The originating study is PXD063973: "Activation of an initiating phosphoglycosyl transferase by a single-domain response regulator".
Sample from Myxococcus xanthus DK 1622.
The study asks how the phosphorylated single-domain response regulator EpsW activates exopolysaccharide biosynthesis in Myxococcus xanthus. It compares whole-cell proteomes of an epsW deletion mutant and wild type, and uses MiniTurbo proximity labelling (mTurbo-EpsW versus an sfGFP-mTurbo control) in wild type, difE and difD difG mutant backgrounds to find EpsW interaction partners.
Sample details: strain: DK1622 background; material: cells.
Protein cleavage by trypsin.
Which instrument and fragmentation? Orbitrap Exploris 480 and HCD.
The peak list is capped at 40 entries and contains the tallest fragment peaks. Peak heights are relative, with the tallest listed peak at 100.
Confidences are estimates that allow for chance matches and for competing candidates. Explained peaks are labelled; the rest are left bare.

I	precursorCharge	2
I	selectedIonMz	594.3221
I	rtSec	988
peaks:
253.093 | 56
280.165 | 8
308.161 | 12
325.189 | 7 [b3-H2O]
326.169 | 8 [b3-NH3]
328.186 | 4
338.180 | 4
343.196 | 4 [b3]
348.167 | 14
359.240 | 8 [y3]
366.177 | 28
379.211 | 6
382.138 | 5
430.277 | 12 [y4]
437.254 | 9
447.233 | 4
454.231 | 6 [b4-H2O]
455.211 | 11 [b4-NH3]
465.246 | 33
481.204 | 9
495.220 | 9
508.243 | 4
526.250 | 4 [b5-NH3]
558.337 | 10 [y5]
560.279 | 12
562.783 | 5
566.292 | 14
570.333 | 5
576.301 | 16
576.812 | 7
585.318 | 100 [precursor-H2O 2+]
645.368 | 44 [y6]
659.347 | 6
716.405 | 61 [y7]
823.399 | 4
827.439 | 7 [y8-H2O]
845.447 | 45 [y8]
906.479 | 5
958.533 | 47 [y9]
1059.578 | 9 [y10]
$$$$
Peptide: QTLEASQALAR
Certainty: 99%
Modifications: none; Formula: C49H86N16O18; Monoisotopic mass: 1186.6306 Da; Precursor error: -0.8 ppm; Intensity explained: 58%; Bond coverage: 8 of 10; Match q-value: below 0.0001; Source protein: N-succinylarginine dihydrolase (astB, Q1DDF6); Protein's organism: Myxococcus xanthus; Neutral mass: 1186.630 Da